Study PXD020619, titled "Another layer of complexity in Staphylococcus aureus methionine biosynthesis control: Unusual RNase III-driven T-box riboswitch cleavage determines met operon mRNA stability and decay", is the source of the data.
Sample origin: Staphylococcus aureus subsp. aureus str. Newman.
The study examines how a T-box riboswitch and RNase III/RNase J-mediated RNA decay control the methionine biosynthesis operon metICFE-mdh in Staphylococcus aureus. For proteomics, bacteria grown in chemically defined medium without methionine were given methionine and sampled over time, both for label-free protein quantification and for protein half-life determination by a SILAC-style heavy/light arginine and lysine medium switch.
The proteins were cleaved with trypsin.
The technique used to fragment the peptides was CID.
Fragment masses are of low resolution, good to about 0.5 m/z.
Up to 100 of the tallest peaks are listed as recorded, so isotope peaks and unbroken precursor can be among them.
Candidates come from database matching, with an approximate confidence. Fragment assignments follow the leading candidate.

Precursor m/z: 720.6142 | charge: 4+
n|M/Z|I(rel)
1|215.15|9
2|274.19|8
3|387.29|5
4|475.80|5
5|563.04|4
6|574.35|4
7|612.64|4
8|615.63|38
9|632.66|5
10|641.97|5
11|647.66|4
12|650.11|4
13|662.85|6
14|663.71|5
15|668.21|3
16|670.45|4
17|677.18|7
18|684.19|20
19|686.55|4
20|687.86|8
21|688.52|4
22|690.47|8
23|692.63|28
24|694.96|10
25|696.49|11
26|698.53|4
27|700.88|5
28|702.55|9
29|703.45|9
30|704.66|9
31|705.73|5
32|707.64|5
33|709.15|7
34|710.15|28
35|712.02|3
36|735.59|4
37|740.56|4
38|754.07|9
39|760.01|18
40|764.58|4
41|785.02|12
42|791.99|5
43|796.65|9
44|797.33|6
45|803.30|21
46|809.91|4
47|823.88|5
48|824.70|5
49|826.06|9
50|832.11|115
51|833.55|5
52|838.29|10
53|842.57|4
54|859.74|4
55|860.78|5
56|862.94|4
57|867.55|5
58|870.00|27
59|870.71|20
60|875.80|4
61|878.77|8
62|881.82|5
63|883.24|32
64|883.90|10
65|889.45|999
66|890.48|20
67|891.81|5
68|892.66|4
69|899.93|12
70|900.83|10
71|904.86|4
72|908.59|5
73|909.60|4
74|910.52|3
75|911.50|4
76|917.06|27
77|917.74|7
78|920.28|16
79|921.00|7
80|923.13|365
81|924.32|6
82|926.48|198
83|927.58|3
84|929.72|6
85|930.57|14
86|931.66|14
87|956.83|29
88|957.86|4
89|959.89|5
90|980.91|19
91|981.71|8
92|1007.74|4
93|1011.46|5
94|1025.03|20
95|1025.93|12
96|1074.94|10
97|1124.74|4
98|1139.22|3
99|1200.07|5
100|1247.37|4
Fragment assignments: 803.30 [a(8)] | 832.11 [y(21) 3+] | 889.45 [y(23) 3+] | 923.13 [y(24) 3+] | 956.83 [y(16) 2+] | 1025.03 [y(17) 2+]
Best hit: LTGDSEEVHIDDLMTVITNK[Label:13C(6)15N(2)]YDNLK[Label:13C(6)15N(2)]
Certainty: fairly confident
Mods: a heavy SILAC label on K20 and a heavy SILAC label on K25
Formula: C111[13C]12H199N27[15N]4O45S
Calculated monoisotopic mass: 2878.4241 Da
Bonds covered: 5 of 24
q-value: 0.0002
Protein match: Proline--tRNA ligase (proS, A6QGG3)
Protein positions: 543-567
Residues the ladder does not order: G3-D4, S5-V8, I10-K25